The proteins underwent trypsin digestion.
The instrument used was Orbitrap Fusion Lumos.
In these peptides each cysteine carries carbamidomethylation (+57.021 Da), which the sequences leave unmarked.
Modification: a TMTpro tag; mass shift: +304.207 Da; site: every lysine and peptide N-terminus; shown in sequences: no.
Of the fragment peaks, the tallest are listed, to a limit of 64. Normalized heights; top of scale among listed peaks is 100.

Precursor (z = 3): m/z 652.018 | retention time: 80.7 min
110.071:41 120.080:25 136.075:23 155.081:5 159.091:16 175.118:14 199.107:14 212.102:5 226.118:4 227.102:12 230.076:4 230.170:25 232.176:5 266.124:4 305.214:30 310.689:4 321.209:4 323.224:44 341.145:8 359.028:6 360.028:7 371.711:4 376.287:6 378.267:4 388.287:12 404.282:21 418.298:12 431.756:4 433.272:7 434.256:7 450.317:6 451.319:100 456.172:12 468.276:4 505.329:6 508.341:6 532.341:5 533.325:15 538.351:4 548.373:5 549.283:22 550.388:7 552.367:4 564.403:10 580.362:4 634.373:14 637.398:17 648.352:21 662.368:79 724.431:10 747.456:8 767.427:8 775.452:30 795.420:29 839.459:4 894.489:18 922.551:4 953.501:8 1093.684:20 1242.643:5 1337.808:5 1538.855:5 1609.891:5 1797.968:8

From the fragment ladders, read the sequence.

With m/z 652.018 and charge 3+, the precursor has a neutral mass of 1953.032 Da.

From the C-terminus, the y series, with water plus one proton (19.018) as its origin:
y1 451.319: +432.301 = K(+304.21)
y2 637.398: +186.079 = W
y3 724.431: +87.033 = S
y4 839.459: +115.028 = D
y5 953.501: +114.042 = N
Final y -> MH+: 1000.54 = residues left unassigned

b ladder, read from the N-terminal end, beginning with a proton (1.007):
b1 404.282: +403.275 = V with the terminal +304.21
b2 533.325: +129.043 = E
b3 662.368: +129.043 = E
b4 775.452: +113.084 = L/I

Across the two ladders, b 775.452 to the complement of y 953.501: 226.09 = tentatively E + P, order unknown

The steps fix VEEL{226.09}NDSWK, where a mass stands for residues that they leave open. Read L as L or I.

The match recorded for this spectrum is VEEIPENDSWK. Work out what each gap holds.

Gap 226.09 -> PE (226.095)
Calculated mass 1953.034 Da; observed 1953.032 Da.

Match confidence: 99%
Explained peaks: 451.319 y1, 637.398 y2, 724.431 y3, 839.459 y4, 953.501 y5, 404.282 b1, 533.325 b2, 662.368 b3, 775.452 b4, 310.689 y2-17^2, 376.287 a1, 505.329 a2, 634.373 a3, 747.456 a4, 341.145 int(PEN), 456.172 int(PEND), 159.091 imm(W), 305.214 intact tag